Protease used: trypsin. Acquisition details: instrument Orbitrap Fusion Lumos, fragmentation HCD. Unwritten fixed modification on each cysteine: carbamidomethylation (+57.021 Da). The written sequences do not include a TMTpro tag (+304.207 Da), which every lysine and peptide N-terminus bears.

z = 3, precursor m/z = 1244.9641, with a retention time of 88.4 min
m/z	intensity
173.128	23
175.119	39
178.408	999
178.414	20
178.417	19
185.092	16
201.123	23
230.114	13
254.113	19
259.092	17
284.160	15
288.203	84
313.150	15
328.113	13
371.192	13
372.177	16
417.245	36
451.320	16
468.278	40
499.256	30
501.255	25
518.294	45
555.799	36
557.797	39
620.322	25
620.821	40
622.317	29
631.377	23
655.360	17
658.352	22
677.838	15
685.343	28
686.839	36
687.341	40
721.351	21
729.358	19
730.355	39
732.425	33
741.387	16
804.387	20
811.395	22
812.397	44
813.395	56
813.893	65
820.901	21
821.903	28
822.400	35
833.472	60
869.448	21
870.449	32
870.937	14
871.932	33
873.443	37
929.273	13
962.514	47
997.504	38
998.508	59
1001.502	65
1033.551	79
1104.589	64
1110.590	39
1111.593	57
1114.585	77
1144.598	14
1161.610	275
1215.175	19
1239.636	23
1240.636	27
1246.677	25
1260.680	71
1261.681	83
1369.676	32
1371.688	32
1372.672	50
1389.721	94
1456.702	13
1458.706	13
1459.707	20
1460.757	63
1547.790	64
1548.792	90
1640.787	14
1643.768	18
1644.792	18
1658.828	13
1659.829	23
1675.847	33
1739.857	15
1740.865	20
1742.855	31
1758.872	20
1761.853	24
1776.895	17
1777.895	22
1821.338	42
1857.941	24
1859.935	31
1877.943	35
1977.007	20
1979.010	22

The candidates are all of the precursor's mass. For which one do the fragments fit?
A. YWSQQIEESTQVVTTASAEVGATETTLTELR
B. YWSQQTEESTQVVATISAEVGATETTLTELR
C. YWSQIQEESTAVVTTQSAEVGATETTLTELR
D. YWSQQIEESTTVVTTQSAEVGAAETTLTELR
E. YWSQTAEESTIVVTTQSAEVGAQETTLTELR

Answer: D

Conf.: confident
Identified fragments:
175.119  y1
288.203  y2
371.192  int(QIE)
372.177  int(IEE)
417.245  y3
468.278  b1
518.294  y4
631.377  y5
732.425  y6
741.387  b3
833.472  y7
869.448  b4
962.514  y8
997.504  b5
1033.551  y9
1104.589  y10
1110.590  b6
1161.610  y11
1239.636  b7
1240.636  b7 isotope
1260.680  y12
1261.681  y12 isotope
1389.721  y13
1460.757  y14
1547.790  y15
1548.792  y15 isotope
1640.787  b11-NH3
1658.828  y16-NH3
1659.829  y16-NH3 isotope
1675.847  y16
1739.857  b12-NH3
1740.865  b12-NH3 isotope
1758.872  y17-H2O
1776.895  y17
1777.895  y17 isotope
1859.935  y18-H2O
1877.943  y18
1977.007  y19